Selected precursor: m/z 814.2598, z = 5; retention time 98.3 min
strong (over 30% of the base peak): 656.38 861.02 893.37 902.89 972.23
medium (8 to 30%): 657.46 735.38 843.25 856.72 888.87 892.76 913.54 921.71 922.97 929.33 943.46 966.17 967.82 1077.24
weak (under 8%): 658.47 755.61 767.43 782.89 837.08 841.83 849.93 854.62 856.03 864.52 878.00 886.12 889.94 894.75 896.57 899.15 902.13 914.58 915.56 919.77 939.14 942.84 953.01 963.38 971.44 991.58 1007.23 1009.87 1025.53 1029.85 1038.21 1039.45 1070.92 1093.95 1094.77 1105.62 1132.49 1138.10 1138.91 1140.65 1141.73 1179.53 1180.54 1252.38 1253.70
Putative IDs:
1. AIDSIEPPARPTDKPLRLPLQDVYKIGGIGTVPVGRVE, 0.90
Molecular formula: C183H304N50O54
Calculated monoisotopic mass: 4066.2579 Da
Precursor mass error: +1.2 ppm
Share of listed intensity explained: 14%
Bond coverage: 6 of 37
Order not shown by the fragments: A1-K25, G27-I29, P33-E38
Interpreted peaks: y6 656.38; y6 iso1 657.46; y7 755.61; y8 856.72; y9 913.54; y9 iso1 914.58; y12 1140.65; y12 iso1 1141.73; y13 1253.70

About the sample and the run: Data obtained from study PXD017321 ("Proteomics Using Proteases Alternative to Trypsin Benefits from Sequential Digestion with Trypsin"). Species: Schizosaccharomyces pombe OY26. Sample details: strain: oy26; material: whole cell lysate; extract: in-gel digest with GluC. The proteins were cleaved with Glu-C. Peptides were fragmented with CID and the spectra were recorded on LTQ Orbitrap Elite. MS2 resolution: low (0.5 m/z tolerance).